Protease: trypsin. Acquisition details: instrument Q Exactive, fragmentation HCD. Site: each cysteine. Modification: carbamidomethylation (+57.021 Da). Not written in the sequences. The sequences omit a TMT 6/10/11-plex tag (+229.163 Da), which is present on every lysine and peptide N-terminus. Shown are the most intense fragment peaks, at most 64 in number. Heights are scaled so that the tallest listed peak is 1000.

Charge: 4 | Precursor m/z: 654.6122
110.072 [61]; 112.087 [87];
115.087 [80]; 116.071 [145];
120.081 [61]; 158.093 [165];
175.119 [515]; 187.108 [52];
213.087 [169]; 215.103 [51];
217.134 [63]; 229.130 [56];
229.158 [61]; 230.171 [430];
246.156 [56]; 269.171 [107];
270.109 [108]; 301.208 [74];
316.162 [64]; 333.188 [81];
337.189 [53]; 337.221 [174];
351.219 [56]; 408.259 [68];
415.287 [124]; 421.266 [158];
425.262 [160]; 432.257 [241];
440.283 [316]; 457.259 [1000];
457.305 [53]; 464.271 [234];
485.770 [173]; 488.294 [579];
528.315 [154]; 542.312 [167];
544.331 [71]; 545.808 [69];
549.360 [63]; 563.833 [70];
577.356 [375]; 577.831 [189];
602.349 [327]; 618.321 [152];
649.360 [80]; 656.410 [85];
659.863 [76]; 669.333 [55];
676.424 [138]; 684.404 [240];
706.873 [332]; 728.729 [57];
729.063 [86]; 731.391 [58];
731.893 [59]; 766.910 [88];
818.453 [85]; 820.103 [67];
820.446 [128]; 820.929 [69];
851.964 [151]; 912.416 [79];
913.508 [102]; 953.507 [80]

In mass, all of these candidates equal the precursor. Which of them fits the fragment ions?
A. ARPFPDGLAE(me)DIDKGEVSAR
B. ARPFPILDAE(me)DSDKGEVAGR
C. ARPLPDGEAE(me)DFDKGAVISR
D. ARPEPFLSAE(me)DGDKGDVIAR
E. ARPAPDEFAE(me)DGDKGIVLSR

A - ARPFPDGLAE(me)DIDKGEVSAR.

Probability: 0.90
Annotated peaks: {"175.12": "y1", "246.16": "y2", "333.19": "y3", "432.26": "y4", "618.32": "y6", "488.29": "y7^2+", "545.81": "y8^2+", "602.35": "y9^2+", "659.86": "y10^2+", "731.39": "y11^2+", "766.91": "y12^2+", "851.96": "y14^2+", "301.21": "b1", "457.31": "b2", "229.16": "b2^2+", "351.22": "b4^2+", "913.51": "b6", "457.26": "b6^2+", "485.77": "b7^2+", "542.31": "b8^2+", "577.83": "b9^2+", "649.36": "b10^2+", "706.87": "b11^2+", "820.93": "b13^2+", "728.73": "b16^3+", "158.09": "y1-17", "229.13": "y2-17", "316.16": "y3-17", "440.28": "b2-17", "269.17": "b3-17^2+", "684.40": "b4-17", "953.51": "b7-17", "187.11": "internal VS", "213.09": "internal PD", "215.10": "internal AE(me)", "270.11": "internal PDG", "415.29": "internal KG", "544.33": "internal KGE", "112.09": "immonium R-17", "120.08": "immonium F", "230.17": "cleaved tag", "729.06": "b16^3+ M+1", "731.89": "y11^2+ M+1"}